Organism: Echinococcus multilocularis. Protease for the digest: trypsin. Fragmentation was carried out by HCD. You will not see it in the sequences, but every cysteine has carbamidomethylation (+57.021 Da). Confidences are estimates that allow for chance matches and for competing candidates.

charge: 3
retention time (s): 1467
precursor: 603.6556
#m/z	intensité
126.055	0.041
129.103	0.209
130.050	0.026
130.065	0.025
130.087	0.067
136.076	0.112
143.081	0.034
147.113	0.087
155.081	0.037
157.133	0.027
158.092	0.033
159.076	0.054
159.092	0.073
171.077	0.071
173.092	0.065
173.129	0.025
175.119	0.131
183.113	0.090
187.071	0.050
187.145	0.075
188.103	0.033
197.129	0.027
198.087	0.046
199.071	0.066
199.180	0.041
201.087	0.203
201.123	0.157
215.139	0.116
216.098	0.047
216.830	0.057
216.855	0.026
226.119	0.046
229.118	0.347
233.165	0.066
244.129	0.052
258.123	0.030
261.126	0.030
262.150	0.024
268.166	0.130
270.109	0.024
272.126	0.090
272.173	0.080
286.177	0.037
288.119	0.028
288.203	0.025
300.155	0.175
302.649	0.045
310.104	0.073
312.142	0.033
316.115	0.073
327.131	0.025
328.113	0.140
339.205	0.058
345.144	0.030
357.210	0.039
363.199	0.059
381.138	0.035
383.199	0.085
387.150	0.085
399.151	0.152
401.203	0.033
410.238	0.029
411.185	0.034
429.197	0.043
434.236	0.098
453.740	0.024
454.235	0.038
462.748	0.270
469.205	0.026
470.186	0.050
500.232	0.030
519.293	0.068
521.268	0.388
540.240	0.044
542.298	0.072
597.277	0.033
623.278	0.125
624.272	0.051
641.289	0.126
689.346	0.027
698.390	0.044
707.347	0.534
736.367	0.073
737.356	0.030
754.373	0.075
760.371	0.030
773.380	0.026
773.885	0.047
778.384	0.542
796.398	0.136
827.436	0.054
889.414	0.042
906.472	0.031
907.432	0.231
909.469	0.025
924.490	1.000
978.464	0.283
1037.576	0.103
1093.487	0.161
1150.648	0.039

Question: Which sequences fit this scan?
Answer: QSEAAATLIPERPPNSK - 99%

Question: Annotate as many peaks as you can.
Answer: 147.11 is y1, 542.30 is y5, 698.39 is y6, 827.44 is y7, 924.49 is y8, 462.75 is y8^2, 1037.58 is y9, 519.29 is y9^2, 1150.65 is y10, 216.10 is b2, 345.14 is b3, 129.10 is y1-H2O, 130.09 is y1-NH3, 906.47 is y8-H2O, 453.74 is y8-H2O^2, 454.24 is y8-NH3^2, 198.09 is b2-H2O, 199.07 is b2-NH3, 327.13 is b3-H2O, 328.11 is b3-NH3, 399.15 is b4-NH3, 469.21 is b5-H2O, 470.19 is b5-NH3, 540.24 is b6-H2O, 641.29 is b7-H2O, 754.37 is b8-H2O, 188.10 is a2, 226.12 is internal-AAT-H2O, 244.13 is internal-AAT, 268.17 is internal-ATL-H2O, 270.11 is internal-SEA-H2O, 272.13 is internal-EAA, 286.18 is internal-ATL, 288.12 is internal-SEA
Apparently also in the isolation window: LDAEAWSATSR/2 at m/z 603.79, with 175.12 is y1, 229.12 is b2, 262.15 is y2, 300.16 is b3, 363.20 is y3, 429.20 is b4, 434.24 is y4, 500.23 is b5, 521.27 is y5, 707.35 is y6, 778.38 is y7, 907.43 is y8, 978.46 is y9, 1093.49 is y10